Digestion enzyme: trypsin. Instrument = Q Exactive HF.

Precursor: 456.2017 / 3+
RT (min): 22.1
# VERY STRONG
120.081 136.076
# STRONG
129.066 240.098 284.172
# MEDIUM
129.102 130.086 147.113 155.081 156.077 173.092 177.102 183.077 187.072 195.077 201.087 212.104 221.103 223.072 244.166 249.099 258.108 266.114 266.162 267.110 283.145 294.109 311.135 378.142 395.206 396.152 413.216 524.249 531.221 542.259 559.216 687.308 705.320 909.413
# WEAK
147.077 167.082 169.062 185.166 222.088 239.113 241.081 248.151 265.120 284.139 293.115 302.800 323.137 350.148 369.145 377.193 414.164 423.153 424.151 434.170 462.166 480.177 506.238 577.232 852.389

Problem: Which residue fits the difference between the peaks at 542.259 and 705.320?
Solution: The residue matching the gap of 163.061 is tyrosine (Y), residue mass 163.063.

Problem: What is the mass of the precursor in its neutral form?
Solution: Subtract 1.00728 from the m/z and multiply the result by 3: 1365.583 Da.

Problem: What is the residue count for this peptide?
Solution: Its length is 11 residues.

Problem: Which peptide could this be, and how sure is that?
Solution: EQAEGFYEEHK, probability 0.99

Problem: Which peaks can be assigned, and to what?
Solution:
- immonium F, 120.081
- y(1)-H2O, 129.102
- y(1)-NH3, 130.086
- immonium Y, 136.076
- y(1), 147.113
- int. EG-H2O, 169.062
- int. AE-CO, 173.092
- int. AE-H2O, 183.077
- int. EG, 187.072
- int. AE, 201.087
- int. EH-CO, 239.113
- b(2)-H2O, 240.098
- b(2)-NH3, 241.081
- int. EH-H2O, 249.099
- b(2), 258.108
- int. YE-CO, 265.120
- y(2)-H2O, 266.162
- int. EH, 267.110
- y(2), 284.172
- int. YE, 293.115
- b(3)-H2O, 311.135
- int. EEH-H2O, 378.142
- y(3)-H2O, 395.206
- int. EEH, 396.152
- y(3), 413.216
- y(4)-H2O, 524.249
- y(4), 542.259
- int. YEEH, 559.216
- y(5)-H2O, 687.308
- y(5), 705.320
- y(6), 852.389
- y(7), 909.413

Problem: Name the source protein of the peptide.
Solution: Nucleoside diphosphate kinase (ndk, B4EZT7, Proteus mirabilis), residues 45 to 55.

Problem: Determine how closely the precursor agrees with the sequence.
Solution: Since the calculated m/z is 456.2018, the error works out to -0.3 ppm.

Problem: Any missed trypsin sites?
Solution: None were missed.

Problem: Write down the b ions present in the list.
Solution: b2.